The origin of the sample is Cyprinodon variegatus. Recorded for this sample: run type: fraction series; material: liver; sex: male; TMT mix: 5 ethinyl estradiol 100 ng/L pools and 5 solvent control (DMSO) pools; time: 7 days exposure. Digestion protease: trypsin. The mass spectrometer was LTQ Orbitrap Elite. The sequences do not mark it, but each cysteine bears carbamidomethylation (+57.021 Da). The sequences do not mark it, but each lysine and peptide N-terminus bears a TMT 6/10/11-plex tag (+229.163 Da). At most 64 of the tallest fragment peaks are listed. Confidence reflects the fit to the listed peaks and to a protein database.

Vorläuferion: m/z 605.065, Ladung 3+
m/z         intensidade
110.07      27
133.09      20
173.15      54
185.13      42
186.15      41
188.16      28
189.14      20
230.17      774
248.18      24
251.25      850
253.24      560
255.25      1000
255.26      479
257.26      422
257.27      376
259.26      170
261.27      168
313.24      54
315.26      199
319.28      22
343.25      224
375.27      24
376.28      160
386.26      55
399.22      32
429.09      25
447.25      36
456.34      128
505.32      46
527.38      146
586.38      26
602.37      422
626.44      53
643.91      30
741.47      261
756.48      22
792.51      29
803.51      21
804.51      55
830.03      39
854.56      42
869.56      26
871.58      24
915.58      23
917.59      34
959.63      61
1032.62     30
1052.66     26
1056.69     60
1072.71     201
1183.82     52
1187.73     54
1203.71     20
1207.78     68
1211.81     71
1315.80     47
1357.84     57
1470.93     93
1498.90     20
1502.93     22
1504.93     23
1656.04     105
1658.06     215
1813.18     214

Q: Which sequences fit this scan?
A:
- IIAVDIKPEK 0.99

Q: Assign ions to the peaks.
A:
  376.28 y1
  505.32 y2
  602.37 y3
  959.63 y4
  1072.71 y5
  1187.73 y6
  643.91 y7++
  1357.84 y8
  1470.93 y9
  343.25 b1
  456.34 b2
  527.38 b3
  626.44 b4
  741.47 b5
  854.56 b6
  1211.81 b7
  315.26 a1
  1183.82 a7
  1813.18 p
  399.22 int(IAVD)
  586.38 int(DIK)
  230.17 whole tag

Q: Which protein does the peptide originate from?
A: Alcohol dehydrogenase 1 (A0A3Q2D7Y6), residues 221 to 230 (shared; other genes: 1).